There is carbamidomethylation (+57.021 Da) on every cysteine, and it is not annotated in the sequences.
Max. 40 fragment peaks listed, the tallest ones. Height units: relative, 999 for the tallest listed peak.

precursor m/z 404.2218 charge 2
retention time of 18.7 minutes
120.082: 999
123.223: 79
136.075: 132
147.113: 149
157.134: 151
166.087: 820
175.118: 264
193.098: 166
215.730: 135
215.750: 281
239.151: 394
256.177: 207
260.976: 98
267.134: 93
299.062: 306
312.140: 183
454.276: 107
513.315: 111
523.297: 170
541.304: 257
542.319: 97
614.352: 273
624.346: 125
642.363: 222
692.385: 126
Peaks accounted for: 166.087 (y1 +F) | 267.134 (y2 +T) | 256.177 (b2 +VR) | 454.276 (b4 +PT) | 541.304 (b5 +S) | 642.363 (b6 +T) | 239.151 (b2-17) | 523.297 (b5-18) | 624.346 (b6-18) | 513.315 (a5) | 120.082 (imm. F)
Matches:
1. VRPTSTF | very high
Modified residues: none
Theoretical neutral mass: 806.4287 Da
Precursor mass error: +0.5 ppm
Bond coverage: 4 of 6
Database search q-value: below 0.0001
From protein: Serine/threonine-protein kinase PknG (pknG, P9WI73)
Taxon: Mycobacterium tuberculosis
Precursor neutral mass: 806.429 Da

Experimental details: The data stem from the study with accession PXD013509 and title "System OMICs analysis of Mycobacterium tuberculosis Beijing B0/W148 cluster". The sample originates from Mycobacterium tuberculosis. Proteogenomic and multi-omics characterisation of Mycobacterium tuberculosis strain RUS_B0, a representative of the Beijing B0/W148 cluster, compared with reference strain H37Rv. Label-free proteomics of cultured cells was combined with genome and RNA-seq data to find expression differences, correct gene start sites and identify new genes; the H37Rv proteome came from a separate dataset. Experimental condition: material: cells; medium: Middlebrook 7H9 with OADC; extract: whole-cell lysate, in-gel trypsin digest. Protein digestion was performed with trypsin. Instrument of acquisition: Q Exactive.